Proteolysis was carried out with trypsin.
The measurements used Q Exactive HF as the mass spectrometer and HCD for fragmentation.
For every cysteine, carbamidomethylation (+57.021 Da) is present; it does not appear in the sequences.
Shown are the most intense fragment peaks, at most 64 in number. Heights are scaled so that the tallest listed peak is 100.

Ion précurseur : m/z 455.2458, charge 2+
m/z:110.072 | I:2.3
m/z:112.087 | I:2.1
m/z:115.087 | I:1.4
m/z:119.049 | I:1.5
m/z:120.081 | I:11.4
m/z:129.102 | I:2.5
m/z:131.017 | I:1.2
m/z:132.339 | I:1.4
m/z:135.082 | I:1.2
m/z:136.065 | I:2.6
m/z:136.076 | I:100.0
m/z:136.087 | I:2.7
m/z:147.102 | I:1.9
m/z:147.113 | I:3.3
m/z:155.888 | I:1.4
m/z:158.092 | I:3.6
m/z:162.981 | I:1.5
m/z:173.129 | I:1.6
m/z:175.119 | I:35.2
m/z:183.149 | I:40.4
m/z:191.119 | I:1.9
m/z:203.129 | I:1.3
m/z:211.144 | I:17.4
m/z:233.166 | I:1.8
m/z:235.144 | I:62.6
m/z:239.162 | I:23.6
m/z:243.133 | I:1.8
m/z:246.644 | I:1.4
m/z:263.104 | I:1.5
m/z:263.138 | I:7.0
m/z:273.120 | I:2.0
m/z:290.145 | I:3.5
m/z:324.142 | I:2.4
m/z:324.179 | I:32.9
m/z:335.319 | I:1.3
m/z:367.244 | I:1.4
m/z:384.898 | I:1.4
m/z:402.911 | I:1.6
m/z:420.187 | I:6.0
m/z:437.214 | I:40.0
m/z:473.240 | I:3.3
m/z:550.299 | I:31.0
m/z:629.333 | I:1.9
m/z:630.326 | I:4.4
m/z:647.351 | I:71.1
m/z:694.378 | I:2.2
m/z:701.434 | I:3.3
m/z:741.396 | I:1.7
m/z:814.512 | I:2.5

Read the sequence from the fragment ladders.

For the precursor at m/z 455.2458 in charge state 2+, the neutral mass is 908.477 Da.

Stepping through the y ions from the C-terminus, beginning from water plus a proton (19.018):
y1 175.119: +156.101 = R
y2 290.145: +115.026 = D
y3 437.214: +147.069 = F
y4 550.299: +113.085 = L/I
y5 647.351: +97.052 = P
From the final y ion to the whole peptide (MH+): 262.13 = a mass that would fit V + Y

From these steps alone: [262.13]PLFDR. L is written for L/I.

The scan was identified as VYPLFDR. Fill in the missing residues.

- VY: calculated 262.132, observed 262.13
Its calculated mass is 908.476 Da, and the precursor gives 908.477.

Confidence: almost certain
Explained peaks:
m/z 112.09: immonium R-NH3
m/z 120.08: immonium F
m/z 136.08: immonium Y
m/z 158.09: y1-NH3+
m/z 175.12: y1+
m/z 183.15: int PL-CO
m/z 211.14: int PL
m/z 235.14: a2+
m/z 263.10: int FD
m/z 263.14: b2+
m/z 273.12: y2-NH3+
m/z 290.15: y2+
m/z 324.18: y5++
m/z 420.19: y3-NH3+
m/z 437.21: y3+
m/z 473.24: int PLFD
m/z 550.30: y4+
m/z 630.33: y5-NH3+
m/z 647.35: y5+